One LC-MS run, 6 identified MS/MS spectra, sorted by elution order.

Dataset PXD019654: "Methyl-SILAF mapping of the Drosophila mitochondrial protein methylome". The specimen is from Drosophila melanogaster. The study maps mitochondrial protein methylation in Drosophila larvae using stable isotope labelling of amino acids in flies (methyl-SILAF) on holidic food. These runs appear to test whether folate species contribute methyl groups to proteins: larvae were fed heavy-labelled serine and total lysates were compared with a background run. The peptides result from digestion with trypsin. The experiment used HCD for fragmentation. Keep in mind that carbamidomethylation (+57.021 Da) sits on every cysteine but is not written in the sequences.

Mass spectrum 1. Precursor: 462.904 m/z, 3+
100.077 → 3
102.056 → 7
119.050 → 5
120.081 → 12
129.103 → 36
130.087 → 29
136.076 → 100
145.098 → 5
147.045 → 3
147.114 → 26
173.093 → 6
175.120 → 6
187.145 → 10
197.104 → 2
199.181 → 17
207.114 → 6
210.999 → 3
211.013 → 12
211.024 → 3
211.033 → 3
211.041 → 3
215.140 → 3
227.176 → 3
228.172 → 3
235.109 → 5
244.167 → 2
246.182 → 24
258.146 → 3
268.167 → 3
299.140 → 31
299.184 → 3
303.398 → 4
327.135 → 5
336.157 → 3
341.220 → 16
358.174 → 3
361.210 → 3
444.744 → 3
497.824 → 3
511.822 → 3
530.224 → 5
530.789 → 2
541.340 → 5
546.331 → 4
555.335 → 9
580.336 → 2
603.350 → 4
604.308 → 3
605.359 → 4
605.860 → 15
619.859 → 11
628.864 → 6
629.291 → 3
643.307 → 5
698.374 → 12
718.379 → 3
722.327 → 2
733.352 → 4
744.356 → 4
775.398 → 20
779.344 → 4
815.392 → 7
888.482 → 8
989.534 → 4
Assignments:
147.114: y1
246.182: y2
361.210: y3
603.350: y5
718.379: y6
775.398: y7
888.482: y8
444.744: y8++
989.534: y9
530.789: y10++
327.135: b2
129.103: y1-H2O
130.087: y1-NH3
228.172: y2-H2O
299.140: a2
145.098: int(AT-CO)
173.093: int(AT)
187.145: int(TL-CO)
207.114: int(YA-CO)
215.140: int(TL)
235.109: int(YA)
336.157: int(YAT)
358.174: int(DNK)
136.076: imm(Y)
Putative peptide: YYATLGDNKDVK
Match confidence: firm, 99%
Molecular formula: C62H95N15O21 | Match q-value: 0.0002 | Protein: Proline dehydrogenase 1, mitochondrial (slgA, Q04499)

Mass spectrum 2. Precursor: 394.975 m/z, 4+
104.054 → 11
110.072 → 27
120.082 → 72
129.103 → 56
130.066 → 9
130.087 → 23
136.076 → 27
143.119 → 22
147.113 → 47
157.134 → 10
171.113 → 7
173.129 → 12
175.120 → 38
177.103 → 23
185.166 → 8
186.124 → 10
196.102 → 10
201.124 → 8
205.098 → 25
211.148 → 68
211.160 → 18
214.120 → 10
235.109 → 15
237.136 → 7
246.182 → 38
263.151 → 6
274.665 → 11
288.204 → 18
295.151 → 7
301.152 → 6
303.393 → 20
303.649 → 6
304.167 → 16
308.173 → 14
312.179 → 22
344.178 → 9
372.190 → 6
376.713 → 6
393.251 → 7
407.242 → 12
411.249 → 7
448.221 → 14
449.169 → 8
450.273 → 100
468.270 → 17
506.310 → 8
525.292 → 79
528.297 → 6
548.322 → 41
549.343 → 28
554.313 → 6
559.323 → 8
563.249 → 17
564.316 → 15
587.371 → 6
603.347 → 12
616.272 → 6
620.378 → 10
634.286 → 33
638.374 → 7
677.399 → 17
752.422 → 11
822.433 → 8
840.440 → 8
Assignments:
175.120: y1
312.179: y2
411.249: y3
468.270: y4
525.292: y5
263.151: y5++
638.374: y6
752.422: y8
376.713: y8++
407.242: b4
506.310: b5
295.151: y2-NH3
129.103: a2
214.120: int(GGV)
308.173: int(GIH)
110.072: imm(H)
120.082: imm(F)
Putative peptide: VGIHVFATGGIGGVHR
Match confidence: firm, 99%
Molecular formula: C71H113N23O18 | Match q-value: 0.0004

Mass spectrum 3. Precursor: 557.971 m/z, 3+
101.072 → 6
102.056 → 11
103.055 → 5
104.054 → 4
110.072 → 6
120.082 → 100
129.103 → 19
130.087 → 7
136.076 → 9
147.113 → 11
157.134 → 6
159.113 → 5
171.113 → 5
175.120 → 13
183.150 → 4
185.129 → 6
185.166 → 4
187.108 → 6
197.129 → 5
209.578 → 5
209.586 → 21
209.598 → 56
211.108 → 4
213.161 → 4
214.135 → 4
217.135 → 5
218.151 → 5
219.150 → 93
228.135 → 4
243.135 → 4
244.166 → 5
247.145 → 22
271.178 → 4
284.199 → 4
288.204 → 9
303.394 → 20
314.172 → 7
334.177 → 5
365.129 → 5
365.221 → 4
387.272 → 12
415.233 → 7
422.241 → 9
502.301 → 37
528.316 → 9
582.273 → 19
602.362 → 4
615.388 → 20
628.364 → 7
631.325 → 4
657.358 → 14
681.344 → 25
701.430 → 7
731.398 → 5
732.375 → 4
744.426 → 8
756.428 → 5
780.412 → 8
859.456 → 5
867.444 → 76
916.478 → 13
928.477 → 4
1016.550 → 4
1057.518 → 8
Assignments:
175.120: y1
288.204: y2
387.272: y3
502.301: y4
615.388: y5
744.426: y6
859.456: y7
916.478: y8
415.233: b4
528.316: b5
657.358: b6
756.428: b7
928.477: b9
1057.518: b10
271.178: y2-NH3
101.072: imm(Q)
102.056: imm(E)
Putative peptide: KSAQLEVGDEIDVIR
Match confidence: firm, 99%
Molecular formula: C71H122N20O26 | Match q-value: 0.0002 | Protein: MIP05919p (Dmel\CG4884, Q9VAX9)

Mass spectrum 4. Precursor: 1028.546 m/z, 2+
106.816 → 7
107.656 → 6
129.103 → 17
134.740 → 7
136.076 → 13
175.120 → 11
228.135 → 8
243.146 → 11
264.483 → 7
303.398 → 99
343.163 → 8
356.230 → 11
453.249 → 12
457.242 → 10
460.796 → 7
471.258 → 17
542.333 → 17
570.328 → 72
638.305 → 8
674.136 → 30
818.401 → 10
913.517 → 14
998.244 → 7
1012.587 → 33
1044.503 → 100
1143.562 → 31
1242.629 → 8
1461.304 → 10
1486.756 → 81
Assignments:
818.401: y7
1044.503: y9
1143.562: y10
1242.629: y11
1486.756: y13
243.146: b2
356.230: b3
471.258: b4
570.328: b5
913.517: b8
1012.587: b9
129.103: y1-H2O
457.242: y4-H2O
453.249: b4-H2O
542.333: a5
228.135: int(NI)
343.163: int(NID)
Putative peptide: KNIDVPFVVPETQNEQAK
Match confidence: good, 90%
Molecular formula: C91H146N24O30 | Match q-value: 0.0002 | Protein: Leucine-rich PPR motif-containing protein, mitochondrial (bsf, Q9VJ86)

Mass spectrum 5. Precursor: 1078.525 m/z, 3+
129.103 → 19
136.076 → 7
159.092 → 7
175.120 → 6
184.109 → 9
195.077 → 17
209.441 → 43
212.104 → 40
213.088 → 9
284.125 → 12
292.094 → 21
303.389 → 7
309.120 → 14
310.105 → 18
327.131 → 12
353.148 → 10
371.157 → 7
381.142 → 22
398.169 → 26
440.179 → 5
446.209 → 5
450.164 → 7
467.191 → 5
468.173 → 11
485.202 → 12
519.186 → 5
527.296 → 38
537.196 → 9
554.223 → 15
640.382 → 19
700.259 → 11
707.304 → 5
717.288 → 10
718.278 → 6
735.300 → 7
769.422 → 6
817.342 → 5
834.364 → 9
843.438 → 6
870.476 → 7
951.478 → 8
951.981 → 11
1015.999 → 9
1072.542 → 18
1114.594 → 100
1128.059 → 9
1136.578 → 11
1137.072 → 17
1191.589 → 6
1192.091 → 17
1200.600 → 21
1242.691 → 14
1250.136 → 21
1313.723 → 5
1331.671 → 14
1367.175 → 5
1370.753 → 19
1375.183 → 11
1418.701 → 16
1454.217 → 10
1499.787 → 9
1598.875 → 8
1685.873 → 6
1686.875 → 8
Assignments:
175.120: y1
527.296: y5
640.382: y6
769.422: y7
870.476: y8
1114.594: y10
1242.691: y11
1313.723: y12
1370.753: y13
1499.787: y14
1685.873: y15
843.438: y15++
951.478: y17++
1015.999: y18++
1072.542: y19++
1136.578: y20++
1200.600: y21++
1250.136: y22++
1331.671: y23++
1375.183: y24++
1418.701: y25++
1454.217: y26++
212.104: b2
327.131: b3
398.169: b4
485.202: b5
735.300: b7
834.364: b8
1128.059: y20-NH3++
1191.589: y21-H2O++
1192.091: y21-NH3++
195.077: b2-NH3
309.120: b3-H2O
310.105: b3-NH3
381.142: b4-NH3
467.191: b5-H2O
468.173: b5-NH3
554.223: b6-H2O
717.288: b7-H2O
718.278: b7-NH3
817.342: b8-NH3
184.109: a2
707.304: a7
213.088: int(PD)
284.125: int(PDA)
371.157: int(PDAS)
136.076: imm(Y)
159.092: imm(W)
951.981: y17++ isotope
1137.072: y20++ isotope
1686.875: y15 isotope
Putative peptide: NPDASSYVQQLESEWEGAKPFTELPGPTR
Match confidence: firm, 99%
Molecular formula: C143H213N37O49 | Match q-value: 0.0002 | Protein: Probable cytochrome P450 12c1, mitochondrial (Cyp12c1, Q9VVR9)

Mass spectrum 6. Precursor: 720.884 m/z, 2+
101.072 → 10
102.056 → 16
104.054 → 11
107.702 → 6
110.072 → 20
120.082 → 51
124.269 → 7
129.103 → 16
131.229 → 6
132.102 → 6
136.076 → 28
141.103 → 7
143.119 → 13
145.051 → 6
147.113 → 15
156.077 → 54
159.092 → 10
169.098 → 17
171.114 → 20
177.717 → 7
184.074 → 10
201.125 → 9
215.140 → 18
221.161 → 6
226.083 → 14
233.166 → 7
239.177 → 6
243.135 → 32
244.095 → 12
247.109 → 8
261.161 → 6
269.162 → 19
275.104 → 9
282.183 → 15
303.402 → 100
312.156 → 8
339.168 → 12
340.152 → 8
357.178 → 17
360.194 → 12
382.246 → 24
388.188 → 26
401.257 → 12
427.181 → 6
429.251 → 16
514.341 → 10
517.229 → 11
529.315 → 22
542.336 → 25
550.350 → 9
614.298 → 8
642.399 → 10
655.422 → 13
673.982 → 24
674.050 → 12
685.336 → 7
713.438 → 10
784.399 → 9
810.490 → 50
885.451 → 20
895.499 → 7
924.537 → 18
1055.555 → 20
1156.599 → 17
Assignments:
156.077: y1
269.162: y2
382.246: y3
529.315: y4
642.399: y5
713.438: y6
810.490: y7
924.537: y8
275.104: b2
388.188: b3
517.229: b4
247.109: a2
360.194: a3
282.183: int(PAL)
339.168: int(LEN-H2O)
357.178: int(LEN)
429.251: int(PALF)
542.336: int(PALFL)
655.422: int(PALFLL)
101.072: imm(Q)
102.056: imm(E)
110.072: imm(H)
120.082: imm(F)
136.076: imm(Y)
Putative peptide: (pyro)-QYLENPALFLLH
Match confidence: firm, 99%
Molecular formula: C70H101N15O18 | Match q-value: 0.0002 | Protein: Dihydrolipoamide acetyltransferase component of pyruvate dehydrogenase complex (Dbct, Q9VXY3)